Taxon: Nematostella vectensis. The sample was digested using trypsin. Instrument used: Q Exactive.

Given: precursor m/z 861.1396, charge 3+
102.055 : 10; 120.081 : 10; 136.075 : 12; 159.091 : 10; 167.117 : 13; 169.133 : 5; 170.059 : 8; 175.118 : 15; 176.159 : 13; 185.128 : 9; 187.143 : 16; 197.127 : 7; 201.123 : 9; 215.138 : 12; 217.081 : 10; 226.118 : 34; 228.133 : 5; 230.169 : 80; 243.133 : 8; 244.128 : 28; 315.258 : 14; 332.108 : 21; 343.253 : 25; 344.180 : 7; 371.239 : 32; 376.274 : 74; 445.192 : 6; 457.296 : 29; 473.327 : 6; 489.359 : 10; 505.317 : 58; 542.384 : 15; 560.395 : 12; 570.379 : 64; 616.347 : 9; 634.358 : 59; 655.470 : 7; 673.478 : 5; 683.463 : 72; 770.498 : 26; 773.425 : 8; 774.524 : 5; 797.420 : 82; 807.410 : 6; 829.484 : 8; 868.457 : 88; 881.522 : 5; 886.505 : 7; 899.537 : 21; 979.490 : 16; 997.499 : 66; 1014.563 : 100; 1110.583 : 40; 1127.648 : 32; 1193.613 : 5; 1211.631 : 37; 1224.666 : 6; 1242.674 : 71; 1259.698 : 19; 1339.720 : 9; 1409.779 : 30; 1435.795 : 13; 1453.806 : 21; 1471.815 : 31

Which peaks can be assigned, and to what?
y5: 868.457
y4: 797.420
tag ion: 230.169
y1: 376.274
y6: 997.499
y3: 634.358
y2: 505.317
y7: 1110.583
y8: 1211.631
b11: 1471.815
internal SED: 332.108
b11-H2O: 1453.806
y6-H2O: 979.490
imm Y: 136.075
imm E: 102.055
y3-H2O: 616.347
internal TLE: 344.180
internal LSED: 445.192
b2: 228.133
y8-H2O: 1193.613

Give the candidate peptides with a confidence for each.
{"INLLSEDLDK(tmt)TLEAYEEK(tmt)": "99%"}